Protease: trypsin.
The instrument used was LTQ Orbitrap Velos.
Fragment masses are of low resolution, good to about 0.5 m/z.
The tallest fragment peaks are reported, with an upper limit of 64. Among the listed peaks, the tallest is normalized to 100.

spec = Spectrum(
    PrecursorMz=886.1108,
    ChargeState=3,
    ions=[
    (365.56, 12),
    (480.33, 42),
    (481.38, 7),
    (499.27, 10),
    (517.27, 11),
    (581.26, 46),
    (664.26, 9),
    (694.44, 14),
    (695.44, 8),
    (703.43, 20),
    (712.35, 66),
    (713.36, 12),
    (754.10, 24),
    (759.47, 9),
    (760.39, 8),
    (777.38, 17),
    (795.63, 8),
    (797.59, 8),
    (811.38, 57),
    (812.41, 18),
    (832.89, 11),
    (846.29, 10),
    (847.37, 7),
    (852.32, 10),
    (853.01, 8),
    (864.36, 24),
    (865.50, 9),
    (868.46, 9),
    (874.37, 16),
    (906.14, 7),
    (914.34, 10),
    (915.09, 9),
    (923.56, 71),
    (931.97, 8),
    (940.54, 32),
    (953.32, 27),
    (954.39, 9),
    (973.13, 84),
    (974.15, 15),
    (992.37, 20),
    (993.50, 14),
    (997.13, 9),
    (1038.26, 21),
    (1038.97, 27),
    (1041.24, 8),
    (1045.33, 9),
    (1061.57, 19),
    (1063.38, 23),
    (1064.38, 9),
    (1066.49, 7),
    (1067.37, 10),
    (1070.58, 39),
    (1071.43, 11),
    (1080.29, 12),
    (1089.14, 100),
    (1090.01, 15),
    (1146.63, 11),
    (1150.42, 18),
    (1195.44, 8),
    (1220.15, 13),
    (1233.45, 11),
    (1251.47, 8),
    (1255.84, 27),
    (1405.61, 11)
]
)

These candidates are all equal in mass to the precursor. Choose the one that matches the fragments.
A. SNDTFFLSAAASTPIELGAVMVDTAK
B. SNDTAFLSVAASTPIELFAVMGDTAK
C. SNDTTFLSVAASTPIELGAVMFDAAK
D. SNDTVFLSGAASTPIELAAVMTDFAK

Answer: D
How many b and y ions match? 3 for A, 1 for B, 3 for C and 25 for D.

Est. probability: 99%
Interpreted peaks: 480.33 (y4), 481.38 (y4+i), 499.27 (b5-H2O), 517.27 (b5), 581.26 (y5), 664.26 (b6), 703.43 (y13^2), 712.35 (y6), 713.36 (y6+i), 754.10 (y14^2), 777.38 (b7), 797.59 (y15^2), 811.38 (y7), 812.41 (y7+i), 832.89 (y16^2), 846.29 (b8-H2O), 852.32 (b17^2), 864.36 (b8), 865.50 (b8+i), 868.46 (y17^2), 923.56 (b19^2), 940.54 (y19^2), 953.32 (y9), 954.39 (y9+i), 973.13 (b20^2), 992.37 (b10), 993.50 (b10+i), 997.13 (y20^2), 1038.97 (b21^2), 1063.38 (b11), 1064.38 (b11+i), 1066.49 (y10), 1070.58 (y21^2), 1089.14 (b22^2), 1146.63 (b23^2), 1150.42 (b12), 1195.44 (y11), 1220.15 (b24^2), 1251.47 (b13), 1255.84 (b25^2), 1405.61 (y13)